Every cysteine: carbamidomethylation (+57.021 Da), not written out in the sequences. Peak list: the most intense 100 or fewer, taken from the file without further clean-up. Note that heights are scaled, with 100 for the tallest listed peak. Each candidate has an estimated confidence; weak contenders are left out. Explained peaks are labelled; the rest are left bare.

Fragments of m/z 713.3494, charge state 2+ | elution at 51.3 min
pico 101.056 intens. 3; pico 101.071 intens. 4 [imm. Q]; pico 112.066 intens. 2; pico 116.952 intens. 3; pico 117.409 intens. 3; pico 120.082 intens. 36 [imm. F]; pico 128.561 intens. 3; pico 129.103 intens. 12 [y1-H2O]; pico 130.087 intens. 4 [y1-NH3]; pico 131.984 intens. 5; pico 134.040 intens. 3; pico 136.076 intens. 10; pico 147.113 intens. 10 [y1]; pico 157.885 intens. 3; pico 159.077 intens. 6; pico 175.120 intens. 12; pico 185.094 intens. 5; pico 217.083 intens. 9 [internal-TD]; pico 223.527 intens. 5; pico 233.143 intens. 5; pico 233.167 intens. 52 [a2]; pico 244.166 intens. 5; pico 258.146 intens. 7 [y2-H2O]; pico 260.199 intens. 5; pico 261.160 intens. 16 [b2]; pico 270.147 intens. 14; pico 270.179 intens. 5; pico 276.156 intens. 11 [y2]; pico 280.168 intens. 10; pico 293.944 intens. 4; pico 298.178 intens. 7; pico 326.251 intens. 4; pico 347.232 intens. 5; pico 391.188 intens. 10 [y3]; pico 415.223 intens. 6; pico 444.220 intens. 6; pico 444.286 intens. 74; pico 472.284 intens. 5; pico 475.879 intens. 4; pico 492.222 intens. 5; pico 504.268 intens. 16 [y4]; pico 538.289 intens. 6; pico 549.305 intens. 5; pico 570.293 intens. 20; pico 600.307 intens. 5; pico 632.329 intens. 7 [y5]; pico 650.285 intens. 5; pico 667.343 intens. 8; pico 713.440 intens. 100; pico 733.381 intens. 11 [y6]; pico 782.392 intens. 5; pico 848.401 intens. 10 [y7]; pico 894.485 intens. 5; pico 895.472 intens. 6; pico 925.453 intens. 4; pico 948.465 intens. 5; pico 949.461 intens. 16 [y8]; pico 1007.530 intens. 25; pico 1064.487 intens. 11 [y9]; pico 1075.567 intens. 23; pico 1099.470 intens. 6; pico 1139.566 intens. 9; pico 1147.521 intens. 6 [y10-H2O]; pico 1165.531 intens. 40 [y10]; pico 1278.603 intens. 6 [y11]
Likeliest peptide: FLTDTDTQLDEK
Match confidence: almost certain
Formula: C61H96N14O25; Theoretical neutral mass: 1424.6671 Da; Bonds covered: 11 of 11; Neutral mass: 1424.684 Da

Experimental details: Proteins were digested with trypsin. Acquisition details: instrument Orbitrap Fusion Lumos, fragmentation HCD.